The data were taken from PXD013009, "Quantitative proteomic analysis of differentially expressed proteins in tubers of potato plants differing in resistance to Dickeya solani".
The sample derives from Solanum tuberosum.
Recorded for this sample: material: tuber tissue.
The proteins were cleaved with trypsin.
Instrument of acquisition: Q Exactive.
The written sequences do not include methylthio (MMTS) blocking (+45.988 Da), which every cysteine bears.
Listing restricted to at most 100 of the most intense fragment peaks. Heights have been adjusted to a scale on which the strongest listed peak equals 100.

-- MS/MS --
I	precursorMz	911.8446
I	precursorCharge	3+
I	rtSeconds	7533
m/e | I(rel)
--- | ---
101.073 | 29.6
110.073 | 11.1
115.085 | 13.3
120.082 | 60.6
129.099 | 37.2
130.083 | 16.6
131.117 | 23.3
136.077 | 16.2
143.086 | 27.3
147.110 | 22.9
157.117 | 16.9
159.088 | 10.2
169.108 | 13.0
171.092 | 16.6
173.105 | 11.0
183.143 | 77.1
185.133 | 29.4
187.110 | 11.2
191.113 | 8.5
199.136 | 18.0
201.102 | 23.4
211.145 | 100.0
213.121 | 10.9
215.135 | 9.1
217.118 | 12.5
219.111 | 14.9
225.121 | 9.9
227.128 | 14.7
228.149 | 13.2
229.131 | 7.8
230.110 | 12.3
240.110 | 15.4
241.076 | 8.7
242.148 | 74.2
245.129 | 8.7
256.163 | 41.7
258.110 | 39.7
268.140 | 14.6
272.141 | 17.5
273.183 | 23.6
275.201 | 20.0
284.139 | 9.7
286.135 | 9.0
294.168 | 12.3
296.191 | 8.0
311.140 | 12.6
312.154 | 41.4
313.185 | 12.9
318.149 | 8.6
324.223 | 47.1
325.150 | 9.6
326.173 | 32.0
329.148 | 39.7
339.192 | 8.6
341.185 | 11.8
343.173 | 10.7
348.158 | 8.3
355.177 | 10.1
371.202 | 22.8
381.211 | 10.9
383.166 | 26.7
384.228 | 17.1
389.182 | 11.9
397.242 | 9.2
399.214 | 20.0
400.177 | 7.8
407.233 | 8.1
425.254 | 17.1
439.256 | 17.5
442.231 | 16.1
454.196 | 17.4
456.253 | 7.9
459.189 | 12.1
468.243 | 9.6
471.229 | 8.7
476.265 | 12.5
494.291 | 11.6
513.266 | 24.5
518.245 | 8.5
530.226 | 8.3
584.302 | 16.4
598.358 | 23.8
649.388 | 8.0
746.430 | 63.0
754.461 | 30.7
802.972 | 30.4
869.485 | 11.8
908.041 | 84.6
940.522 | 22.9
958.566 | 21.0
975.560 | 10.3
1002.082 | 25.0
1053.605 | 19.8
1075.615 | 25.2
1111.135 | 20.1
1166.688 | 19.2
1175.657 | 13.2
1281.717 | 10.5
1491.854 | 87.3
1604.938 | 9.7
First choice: AALQEAFSTPILPLDILADRPPEKK
Certainty: secure
Error: +0.3 ppm
Explained intensity: 43%
Cleavages seen: 16 of 24
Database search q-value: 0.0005
Annotation:
115.085  a2
120.082  Imm-F
242.148  y4-H2O^2+
256.163  b3
313.185  internal-ALQ
326.173  internal-PLD
329.148  internal-QEA
343.173  internal-ADR
348.158  internal-EAF
384.228  b4
439.256  internal-LPLD
442.231  internal-ALQE
456.253  internal-LADR
513.266  b5
584.302  b6
598.358  y5
649.388  internal-PILPLD
746.430  y13^2+
754.461  y6
802.972  y14^2+
869.485  y7
908.041  y16^2+
940.522  y8
958.566  y17^2+
1002.082  y18^2+
1053.605  y9
1075.615  y19^2+
1111.135  y20^2+
1166.688  y10
1175.657  y21^2+
1281.717  y11
1491.854  y13
1604.938  y14